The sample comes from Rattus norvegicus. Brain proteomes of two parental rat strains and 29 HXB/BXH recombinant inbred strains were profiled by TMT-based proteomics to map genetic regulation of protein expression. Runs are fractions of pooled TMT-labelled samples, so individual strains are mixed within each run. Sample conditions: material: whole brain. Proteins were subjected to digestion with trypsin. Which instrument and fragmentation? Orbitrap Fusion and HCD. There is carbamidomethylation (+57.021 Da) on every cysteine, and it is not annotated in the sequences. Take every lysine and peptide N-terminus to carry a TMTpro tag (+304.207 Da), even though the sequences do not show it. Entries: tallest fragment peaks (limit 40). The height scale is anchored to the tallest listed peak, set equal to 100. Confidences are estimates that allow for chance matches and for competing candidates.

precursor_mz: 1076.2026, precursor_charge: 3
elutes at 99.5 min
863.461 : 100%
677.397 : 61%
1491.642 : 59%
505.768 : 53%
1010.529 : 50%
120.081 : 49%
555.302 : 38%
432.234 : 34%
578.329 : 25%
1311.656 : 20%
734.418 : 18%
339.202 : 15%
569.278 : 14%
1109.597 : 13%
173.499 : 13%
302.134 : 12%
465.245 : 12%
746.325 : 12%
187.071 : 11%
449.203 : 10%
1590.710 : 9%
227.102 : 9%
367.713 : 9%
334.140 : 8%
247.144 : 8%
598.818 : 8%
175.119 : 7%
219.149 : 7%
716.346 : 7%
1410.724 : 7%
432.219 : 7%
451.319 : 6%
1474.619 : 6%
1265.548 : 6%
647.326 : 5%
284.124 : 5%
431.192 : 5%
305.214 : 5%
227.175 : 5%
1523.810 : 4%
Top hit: CLVGEFVSDVLLVPENCQFFHQER 99%
Chemical formula: C138[13C]7H221N35[15N]2O42S2 | Calculated mass: 3225.5912 Da | Precursor error: -1.6 ppm | Share of listed intensity explained: 75% | Bonds covered: 17 of 23 | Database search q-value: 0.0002 | Source protein: Amyloid beta precursor like protein 2 (Aplp2, P15943) | Position in protein: 133-156 | Precursor neutral mass: 3225.586 Da | Residues whose order the peaks leave open: S8-D9, P14-E15, N16-F19, Q22-E23
Peak labels:
- F immonium, 120.081
- y1, 175.119
- int GE, 187.071
- int FV-CO, 219.149
- int PE, 227.102
- int LL, 227.175
- int FV, 247.144
- int VSD-H2O, 284.124
- int VSD, 302.134
- cleaved tag, 305.214
- int GEF, 334.140
- y3, 432.219
- int FVSD, 449.203
- b1, 465.245
- y4, 569.278
- b2, 578.329
- b3, 677.397
- y5, 716.346
- b4, 734.418
- y11++, 746.325
- b5, 863.461
- b6, 1010.529
- b7, 1109.597
- y9, 1265.548
- b9, 1311.656
- b10, 1410.724
- y11-NH3, 1474.619
- y11, 1491.642
- b11, 1523.810
- y12, 1590.710